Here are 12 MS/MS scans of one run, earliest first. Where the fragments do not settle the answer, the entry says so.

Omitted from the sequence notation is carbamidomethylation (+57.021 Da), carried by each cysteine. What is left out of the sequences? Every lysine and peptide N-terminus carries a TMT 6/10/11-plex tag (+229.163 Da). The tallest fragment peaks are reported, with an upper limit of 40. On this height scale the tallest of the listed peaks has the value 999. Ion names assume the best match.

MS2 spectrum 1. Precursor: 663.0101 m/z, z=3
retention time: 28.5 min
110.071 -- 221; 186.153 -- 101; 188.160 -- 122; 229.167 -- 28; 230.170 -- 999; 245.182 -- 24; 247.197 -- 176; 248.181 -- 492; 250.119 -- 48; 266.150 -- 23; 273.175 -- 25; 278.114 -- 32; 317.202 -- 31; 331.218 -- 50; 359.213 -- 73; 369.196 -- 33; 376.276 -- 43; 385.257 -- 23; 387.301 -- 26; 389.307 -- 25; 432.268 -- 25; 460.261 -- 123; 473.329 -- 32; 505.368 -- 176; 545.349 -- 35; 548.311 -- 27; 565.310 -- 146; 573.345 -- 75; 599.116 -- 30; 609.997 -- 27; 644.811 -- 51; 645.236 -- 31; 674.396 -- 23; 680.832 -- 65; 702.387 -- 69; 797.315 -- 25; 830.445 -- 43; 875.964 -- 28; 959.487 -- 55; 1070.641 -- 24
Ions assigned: b1 +E = 359.21; b2 +T = 460.26; b3 +I = 573.35; b4 +E = 702.39; b5 +Q = 830.45; b6 +E = 959.49; a1 = 331.22; a2 = 432.27; a3 = 545.35; a4 = 674.40; cleaved tag = 230.17
Peptide: ETIEQEKRS(+79.97)EIS
P(correct): 60%
Other contenders: ETIEQEKRSEIS(+79.97) [30%]

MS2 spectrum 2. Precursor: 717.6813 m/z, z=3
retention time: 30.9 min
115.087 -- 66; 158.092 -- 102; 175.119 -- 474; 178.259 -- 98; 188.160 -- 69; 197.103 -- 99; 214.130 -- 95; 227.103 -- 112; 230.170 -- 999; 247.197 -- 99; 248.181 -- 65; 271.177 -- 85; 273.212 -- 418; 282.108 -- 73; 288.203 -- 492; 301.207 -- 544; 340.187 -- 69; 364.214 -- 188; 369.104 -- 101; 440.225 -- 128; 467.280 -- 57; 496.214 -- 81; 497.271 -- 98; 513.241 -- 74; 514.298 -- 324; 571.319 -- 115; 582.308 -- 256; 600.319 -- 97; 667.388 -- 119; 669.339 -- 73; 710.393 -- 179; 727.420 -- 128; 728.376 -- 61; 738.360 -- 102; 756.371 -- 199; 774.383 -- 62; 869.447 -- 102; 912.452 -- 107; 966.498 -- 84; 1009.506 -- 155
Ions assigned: y1 +R = 175.12; y2 +L = 288.20; y4 +PE = 514.30; y6 +GR = 727.42; y6++ = 364.21; b1 +A = 301.21; b4 +PSD = 600.32; b6 +SS = 774.38; y1-NH3 = 158.09; y2-NH3 = 271.18; y4-NH3 = 497.27; y6-NH3 = 710.39; y8-NH3 = 912.45; y9-NH3 = 1009.51; b3-H2O = 467.28; b4-H2O = 582.31; b5-H2O = 669.34; b6-H2O = 756.37; a1 = 273.21; int(GR) = 214.13; int(PE) = 227.10; int(PEL) = 340.19; int(GRPE) = 440.23; int(PSDGR) = 513.24; cleaved tag = 230.17
Peptide: APSDSSLGT(+79.97)PSDGRPELR
P(correct): 70%
Other contenders: APSDS(+79.97)SLGTPSDGRPELR [10%]; APSDSS(+79.97)LGTPSDGRPELR [5%]

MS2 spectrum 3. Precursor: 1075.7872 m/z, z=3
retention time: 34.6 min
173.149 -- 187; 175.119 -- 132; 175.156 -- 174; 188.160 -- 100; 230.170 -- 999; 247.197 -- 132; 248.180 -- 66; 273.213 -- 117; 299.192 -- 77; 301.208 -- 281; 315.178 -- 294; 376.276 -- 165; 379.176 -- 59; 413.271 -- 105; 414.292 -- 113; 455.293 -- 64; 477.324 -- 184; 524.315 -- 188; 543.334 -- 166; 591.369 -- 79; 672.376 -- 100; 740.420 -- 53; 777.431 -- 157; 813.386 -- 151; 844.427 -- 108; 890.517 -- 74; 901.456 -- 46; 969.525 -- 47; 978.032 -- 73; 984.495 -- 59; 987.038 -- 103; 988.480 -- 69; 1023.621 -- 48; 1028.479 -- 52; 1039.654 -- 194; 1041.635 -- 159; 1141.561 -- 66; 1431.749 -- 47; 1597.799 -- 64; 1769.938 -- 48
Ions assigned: y1 +R = 175.12; y3 +GM(+15.99) = 379.18; b1 +A = 301.21; b2 +L = 414.29; b3 +E = 543.33; b4 +E = 672.38; b6 +GD = 844.43; b8 +GS = 988.48; y3-CH4SO = 315.18; a1 = 273.21; cleaved tag = 230.17
Peptide: ALEEGDGSVSGSS(+79.97)PRSDISQPAS(+79.97)QDGM(+15.99)R
P(correct): 15%
Other contenders: ALEEGDGSVSGSS(+79.97)PRSDIS(+79.97)QPASQDGM(+15.99)R [10%]; ALEEGDGSVSGSSPRS(+79.97)DISQPAS(+79.97)QDGM(+15.99)R [10%]; ALEEGDGSVSGSSPRSDIS(+79.97)QPAS(+79.97)QDGM(+15.99)R [5%]; other [60%]

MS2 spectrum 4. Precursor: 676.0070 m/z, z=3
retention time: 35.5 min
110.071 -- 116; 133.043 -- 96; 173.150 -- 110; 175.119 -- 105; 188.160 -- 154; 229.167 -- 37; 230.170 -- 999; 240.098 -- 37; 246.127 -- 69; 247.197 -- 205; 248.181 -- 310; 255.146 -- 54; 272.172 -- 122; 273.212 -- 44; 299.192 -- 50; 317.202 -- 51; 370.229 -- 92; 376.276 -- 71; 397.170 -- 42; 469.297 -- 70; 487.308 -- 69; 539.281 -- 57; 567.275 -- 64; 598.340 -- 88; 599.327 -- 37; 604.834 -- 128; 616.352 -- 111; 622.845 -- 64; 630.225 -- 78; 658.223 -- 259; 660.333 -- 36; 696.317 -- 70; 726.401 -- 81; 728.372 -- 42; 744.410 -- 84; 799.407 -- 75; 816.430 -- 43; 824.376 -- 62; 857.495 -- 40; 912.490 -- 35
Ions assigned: y1 +R = 175.12; y2 +P = 272.17; y5 +STR = 616.35; y7 +AE = 816.43; b1 +S(+79.97) = 397.17; b3 +AV = 567.28; b4 +E = 696.32; b5 +Q = 824.38; y2-NH3 = 255.15; y5-NH3 = 599.33; y6-NH3 = 728.37; y7-NH3 = 799.41; y8-NH3 = 912.49; b2-H3PO4 = 370.23; b3-H3PO4 = 469.30; b4-H3PO4 = 598.34; b5-H3PO4 = 726.40; a3 = 539.28; immonium C(cam) = 133.04; cleaved tag = 230.17
Peptide: S(+79.97)AVEQLCLAESTRPR
P(correct): 99%
Chemical formula: C78[13C]4H142N24[15N]O30PS | Monoisotopic mass: 2024.9917 Da | Share of listed intensity explained: 54% | Residues the ladder does not order: A2-V3, L6-L8, A9-E10, S11-R13

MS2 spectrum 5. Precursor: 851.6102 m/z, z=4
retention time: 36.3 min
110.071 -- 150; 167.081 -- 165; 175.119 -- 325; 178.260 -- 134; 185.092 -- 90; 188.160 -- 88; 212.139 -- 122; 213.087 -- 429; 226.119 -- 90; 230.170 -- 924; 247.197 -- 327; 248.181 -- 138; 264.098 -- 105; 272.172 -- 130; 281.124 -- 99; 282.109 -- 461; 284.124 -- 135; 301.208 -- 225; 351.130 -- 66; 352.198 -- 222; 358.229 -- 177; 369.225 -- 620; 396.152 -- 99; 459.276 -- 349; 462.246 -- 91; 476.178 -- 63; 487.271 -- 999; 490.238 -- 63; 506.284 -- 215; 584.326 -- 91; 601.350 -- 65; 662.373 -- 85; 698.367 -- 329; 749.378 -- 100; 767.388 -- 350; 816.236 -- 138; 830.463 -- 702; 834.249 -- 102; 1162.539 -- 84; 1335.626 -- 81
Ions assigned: y1 +R = 175.12; y2 +P = 272.17; y3 +P = 369.23; y4 +H = 506.28; y6 +GV = 662.37; y8 +PA = 830.46; y11 +GCD = 1162.54; b1 +A = 301.21; b2 +G = 358.23; b3 +E = 487.27; b4 +P = 584.33; b5 +N = 698.37; y3-NH3 = 352.20; b6-H3PO4 = 767.39; a3 = 459.28; int(PD-CO) = 185.09; int(PD) = 213.09; int(PAG) = 226.12; int(GEP) = 284.12; int(PAGVH) = 462.25; immonium H = 110.07; cleaved tag = 230.17
Peptide: AGEPNS(+79.97)PDAEEANS(+79.97)PDVTAGCDPAGVHPPR
P(correct): 75%
Other contenders: AGEPNS(+79.97)PDAEEANSPDVT(+79.97)AGCDPAGVHPPR [15%]

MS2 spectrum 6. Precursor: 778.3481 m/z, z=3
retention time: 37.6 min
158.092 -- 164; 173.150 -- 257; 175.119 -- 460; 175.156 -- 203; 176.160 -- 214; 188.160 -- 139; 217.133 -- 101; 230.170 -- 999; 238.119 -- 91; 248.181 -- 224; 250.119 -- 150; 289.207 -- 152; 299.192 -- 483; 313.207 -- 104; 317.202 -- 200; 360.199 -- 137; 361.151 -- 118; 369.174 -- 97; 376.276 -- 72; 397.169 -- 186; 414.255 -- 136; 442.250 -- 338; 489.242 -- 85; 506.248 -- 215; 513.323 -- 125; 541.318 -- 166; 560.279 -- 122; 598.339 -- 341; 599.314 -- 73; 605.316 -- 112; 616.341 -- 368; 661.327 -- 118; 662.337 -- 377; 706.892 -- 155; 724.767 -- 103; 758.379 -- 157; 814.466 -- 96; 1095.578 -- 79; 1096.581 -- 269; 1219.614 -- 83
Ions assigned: y1 +R = 175.12; y3 +NA = 360.20; y4 +E = 489.24; y5 +A = 560.28; y6 +T = 661.33; y7 +P = 758.38; b2 +M(+15.99)E = 506.25; b3 +V = 605.32; b4 +G = 662.34; y1-NH3 = 158.09; b2-CH4SO = 442.25; b3-CH4SO = 541.32; b4-CH4SO = 598.34; cleaved tag = 230.17
Peptide: M(+15.99)EVGPFSTGQES(+79.97)PTAENAR
P(correct): 85%
Other contenders: M(+15.99)EVGPFS(+79.97)TGQESPTAENAR [10%]; M(+15.99)EVGPFST(+79.97)GQESPTAENAR [5%]
Chemical formula: C91[13C]4H151N25[15N]O38PS | Monoisotopic mass: 2332.0245 Da | Share of listed intensity explained: 47% | Residues the ladder does not order: M1-E2, P5-S12, N17-A18

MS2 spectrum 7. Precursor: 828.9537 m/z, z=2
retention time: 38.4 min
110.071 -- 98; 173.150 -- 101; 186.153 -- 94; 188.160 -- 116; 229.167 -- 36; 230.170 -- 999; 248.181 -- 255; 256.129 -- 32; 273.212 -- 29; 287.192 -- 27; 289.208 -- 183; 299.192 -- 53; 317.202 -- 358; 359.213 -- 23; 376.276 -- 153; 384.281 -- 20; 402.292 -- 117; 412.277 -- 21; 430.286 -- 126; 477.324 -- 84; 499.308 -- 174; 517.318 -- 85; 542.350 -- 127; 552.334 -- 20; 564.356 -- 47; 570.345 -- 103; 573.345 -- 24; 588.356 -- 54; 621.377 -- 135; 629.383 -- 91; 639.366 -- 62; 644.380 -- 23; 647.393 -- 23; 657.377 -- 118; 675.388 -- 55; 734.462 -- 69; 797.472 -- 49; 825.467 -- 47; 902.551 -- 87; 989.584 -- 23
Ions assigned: y1 +K = 376.28; y2 +T = 477.32; y3 +S = 564.36; y4 +G = 621.38; y5 +L = 734.46; y7 +PA = 902.55; b1 +S = 317.20; b2 +L = 430.29; b3 +S = 517.32; b4 +A = 588.36; b2-H2O = 412.28; b3-H2O = 499.31; b4-H2O = 570.35; b5-H3PO4 = 657.38; b7-H3PO4 = 825.47; a1 = 289.21; a2 = 402.29; cleaved tag = 230.17
Peptide: SLSAS(+79.97)PALGSTK
P(correct): 95%
Chemical formula: C63[13C]8H124N15[15N]2O25P | Monoisotopic mass: 1655.8901 Da | Share of listed intensity explained: 68% | Residues the ladder does not order: P6-A7

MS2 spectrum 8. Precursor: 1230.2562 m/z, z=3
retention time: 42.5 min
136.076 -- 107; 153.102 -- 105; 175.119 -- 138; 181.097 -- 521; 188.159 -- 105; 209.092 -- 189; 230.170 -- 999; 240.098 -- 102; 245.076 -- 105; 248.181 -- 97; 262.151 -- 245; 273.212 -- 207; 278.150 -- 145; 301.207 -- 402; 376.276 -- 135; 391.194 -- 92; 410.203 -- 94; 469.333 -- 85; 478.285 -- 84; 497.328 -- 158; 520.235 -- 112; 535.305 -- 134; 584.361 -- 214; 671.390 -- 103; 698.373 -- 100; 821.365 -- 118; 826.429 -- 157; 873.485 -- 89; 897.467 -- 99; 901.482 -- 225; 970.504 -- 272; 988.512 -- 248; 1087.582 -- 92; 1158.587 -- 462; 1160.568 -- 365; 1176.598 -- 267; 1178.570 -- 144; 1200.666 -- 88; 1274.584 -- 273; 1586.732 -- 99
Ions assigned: y1 +R = 175.12; y2 +S = 262.15; y3 +E = 391.19; y4 +E = 520.24; y7 +TAE = 821.37; y11 = 1274.58; y14 +PSQ = 1586.73; b1 +A = 301.21; b3 +PV = 497.33; b4 +S = 584.36; b5 +S = 671.39; b7 +TE = 901.48; b8 +S = 988.51; b9 +V = 1087.58; b10 +I = 1200.67; b8-H2O = 970.50; a1 = 273.21; a3 = 469.33; a7 = 873.49; int(PPSQ) = 410.20; cleaved tag = 230.17
Peptide: APVSSTESVIQSNT(+79.97)PTPPPSQPLNETAEEESR
P(correct): 35%
Other contenders: APVSSTESVIQSNTPT(+79.97)PPPSQPLNETAEEESR [30%]; APVSSTESVIQS(+79.97)NTPTPPPSQPLNETAEEESR [20%]

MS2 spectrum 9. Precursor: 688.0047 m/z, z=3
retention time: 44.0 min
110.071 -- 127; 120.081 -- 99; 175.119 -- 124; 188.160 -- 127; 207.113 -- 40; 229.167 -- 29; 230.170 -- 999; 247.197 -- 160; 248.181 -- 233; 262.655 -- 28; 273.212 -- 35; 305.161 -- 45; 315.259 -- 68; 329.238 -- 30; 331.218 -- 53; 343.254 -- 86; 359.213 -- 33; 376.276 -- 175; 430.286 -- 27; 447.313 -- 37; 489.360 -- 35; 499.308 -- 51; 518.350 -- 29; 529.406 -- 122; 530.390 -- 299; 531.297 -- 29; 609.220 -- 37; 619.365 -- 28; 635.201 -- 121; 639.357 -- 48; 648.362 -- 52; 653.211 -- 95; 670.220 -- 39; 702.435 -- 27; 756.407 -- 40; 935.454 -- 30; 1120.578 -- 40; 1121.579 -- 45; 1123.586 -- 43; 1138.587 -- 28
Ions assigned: y1 +K = 376.28; y2 +A = 447.31; y3 +A = 518.35; y5 +PS = 702.44; b1 +V = 329.24; y2-NH3 = 430.29; cleaved tag = 230.17
Peptide: VLTANS(+79.97)NPSS(+79.97)PSAAK
P(correct): 35%
Other contenders: VLTANSNPS(+79.97)S(+79.97)PSAAK [20%]; VLT(+79.97)ANSNPSS(+79.97)PSAAK [15%]; VLTANS(+79.97)NPS(+79.97)SPSAAK [5%]; other [25%]

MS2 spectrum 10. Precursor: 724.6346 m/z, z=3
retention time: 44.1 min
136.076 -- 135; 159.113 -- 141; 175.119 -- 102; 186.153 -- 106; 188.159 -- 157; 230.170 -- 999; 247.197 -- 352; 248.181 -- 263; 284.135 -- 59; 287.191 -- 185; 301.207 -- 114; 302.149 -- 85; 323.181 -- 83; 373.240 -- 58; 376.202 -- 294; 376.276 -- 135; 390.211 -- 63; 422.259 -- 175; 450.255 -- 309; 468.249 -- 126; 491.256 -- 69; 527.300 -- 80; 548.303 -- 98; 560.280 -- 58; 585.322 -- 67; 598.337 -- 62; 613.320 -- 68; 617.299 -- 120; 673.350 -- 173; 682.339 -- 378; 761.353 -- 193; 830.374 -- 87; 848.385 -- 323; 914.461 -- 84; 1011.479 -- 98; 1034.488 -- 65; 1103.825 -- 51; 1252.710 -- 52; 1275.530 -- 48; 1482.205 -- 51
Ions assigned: y1 +R = 175.12; y4 +AGS = 390.21; y5 +T = 491.26; b1 +G = 287.19; b2 +Y = 450.26; b3 +Y = 613.32; y3-NH3 = 302.15; y6-H3PO4 = 560.28; y7-H3PO4 = 617.30; y9-H3PO4 = 761.35; y10-H3PO4 = 848.39; y12-H3PO4 = 1034.49; b4-H3PO4 = 682.34; a2 = 422.26; a3 = 585.32; immonium Y = 136.08; cleaved tag = 230.17
Peptide: GYYS(+79.97)PYSVSGSGS(+79.97)TAGSR
P(correct): 90%
Chemical formula: C84[13C]4H133N22[15N]O37P2 | Monoisotopic mass: 2170.8813 Da | Share of listed intensity explained: 55% | Residues the ladder does not order: S4-S13, A15-S17

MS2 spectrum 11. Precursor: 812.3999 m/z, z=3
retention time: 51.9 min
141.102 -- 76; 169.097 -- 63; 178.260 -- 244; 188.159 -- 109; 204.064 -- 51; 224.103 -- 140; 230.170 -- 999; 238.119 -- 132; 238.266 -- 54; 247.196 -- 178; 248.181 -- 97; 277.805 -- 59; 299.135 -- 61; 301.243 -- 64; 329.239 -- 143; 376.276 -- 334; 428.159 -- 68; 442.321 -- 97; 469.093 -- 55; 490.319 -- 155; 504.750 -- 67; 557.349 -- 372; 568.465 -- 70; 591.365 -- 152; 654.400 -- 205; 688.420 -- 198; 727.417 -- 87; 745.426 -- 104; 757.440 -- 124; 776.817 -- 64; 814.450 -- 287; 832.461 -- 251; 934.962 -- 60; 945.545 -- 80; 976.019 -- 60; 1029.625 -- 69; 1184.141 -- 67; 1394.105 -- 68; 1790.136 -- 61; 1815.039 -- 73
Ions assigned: y1 +K = 376.28; y2 +N = 490.32; y3 +T = 591.37; y4 +P = 688.42; b1 +V = 329.24; b2 +L = 442.32; b3 +D = 557.35; b5 +TS = 745.43; b6 +S = 832.46; b7 +L = 945.55; y5-H3PO4 = 757.44; b5-H2O = 727.42; b6-H2O = 814.45; a1 = 301.24; int(AP-CO) = 141.10; int(AP) = 169.10; cleaved tag = 230.17
Peptide: VLDTSSLTQS(+79.97)APAS(+79.97)PTNK
P(correct): 50%
Other contenders: VLDTSSLT(+79.97)QSAPAS(+79.97)PTNK [50%]

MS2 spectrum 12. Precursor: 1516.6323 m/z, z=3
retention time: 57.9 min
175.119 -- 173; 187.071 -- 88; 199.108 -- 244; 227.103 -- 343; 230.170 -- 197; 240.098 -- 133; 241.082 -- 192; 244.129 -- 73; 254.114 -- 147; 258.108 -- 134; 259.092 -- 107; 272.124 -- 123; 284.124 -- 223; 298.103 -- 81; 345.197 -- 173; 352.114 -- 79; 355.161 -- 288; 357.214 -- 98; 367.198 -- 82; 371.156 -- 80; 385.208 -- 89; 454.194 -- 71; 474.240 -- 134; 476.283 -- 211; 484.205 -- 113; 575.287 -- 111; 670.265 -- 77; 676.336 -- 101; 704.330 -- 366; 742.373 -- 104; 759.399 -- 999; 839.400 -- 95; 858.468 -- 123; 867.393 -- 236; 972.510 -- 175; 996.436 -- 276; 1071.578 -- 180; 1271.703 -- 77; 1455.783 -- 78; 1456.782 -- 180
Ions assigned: y1 +R = 175.12; y4 +STL = 476.28; y7 +PGE = 759.40; y8 +V = 858.47; y9 +N = 972.51; y10 +V = 1071.58; y12 +SI = 1271.70; y14 +PS = 1455.78; b1 +D = 345.20; b2 +E = 474.24; b3 +T = 575.29; b4 +E = 704.33; b5 +Y = 867.39; b6 +E = 996.44; y7-NH3 = 742.37; a4 = 676.34; a5 = 839.40; int(EG) = 187.07; int(PE-CO) = 199.11; int(PE) = 227.10; int(EQ-H2O) = 240.10; int(EE-H2O) = 241.08; int(PSS-H2O) = 254.11; int(EQ) = 258.11; int(EE) = 259.09; int(PSS) = 272.12; int(GEP) = 284.12; int(PEQ) = 355.16; int(GEPS) = 371.16; int(PSSI) = 385.21; int(PEQE) = 484.21; int(PEQEGE) = 670.27; cleaved tag = 230.17
Peptide: DETEYEYS(+79.97)GS(+79.97)EEEEEEVPEQEGEPSSIVNVPGESTLR
P(correct): 35%
Other contenders: DETEYEY(+79.97)S(+79.97)GSEEEEEEVPEQEGEPSSIVNVPGESTLR [25%]; DETEYEY(+79.97)SGS(+79.97)EEEEEEVPEQEGEPSSIVNVPGESTLR [20%]; other [20%]

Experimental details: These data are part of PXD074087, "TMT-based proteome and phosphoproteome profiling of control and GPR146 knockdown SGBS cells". The biological material was derived from Homo sapiens. The sample: strain: SGBS; material: preadipocyte cells; extract: TiO2-enriched phosphopeptides; multiplexed conditions: control and GPR146 knockdown, 3 replicates each. The protease used was trypsin. Setup: Orbitrap Fusion Lumos, HCD.